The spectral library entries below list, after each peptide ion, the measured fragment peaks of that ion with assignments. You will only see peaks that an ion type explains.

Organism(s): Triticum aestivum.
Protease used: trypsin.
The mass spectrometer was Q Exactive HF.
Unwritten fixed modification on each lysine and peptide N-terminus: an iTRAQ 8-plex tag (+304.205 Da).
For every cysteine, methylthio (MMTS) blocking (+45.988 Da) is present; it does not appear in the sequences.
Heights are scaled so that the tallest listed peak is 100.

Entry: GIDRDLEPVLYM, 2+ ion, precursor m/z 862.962
136.0753 73 imm Y
150.0579 8 y1
169.1331 15 internal-PV-28
197.1281 18 internal-PV
249.1592 23 internal-LY-28
277.1540 10 internal-LY
310.2119 12 internal-PVL
313.1211 29 y2
362.2308 10 b1
475.3144 6 b2
487.7791 9 b6^2+
552.3013 52 b7^2+
590.3403 13 b3
600.8275 100 b8^2+
622.3259 6 y5
650.3615 84 b9^2+
706.9031 44 b10^2+
788.4340 8 b11^2+
844.4417 8 b5-17
974.5515 6 b6
1075.6022 17 a7
1086.5685 11 b7-17
1103.5946 50 b7
1135.5791 7 y9
1271.7219 29 a9
1299.7158 19 b9
1384.8062 20 a10
1412.8013 15 b10
Confidence in the match: almost certain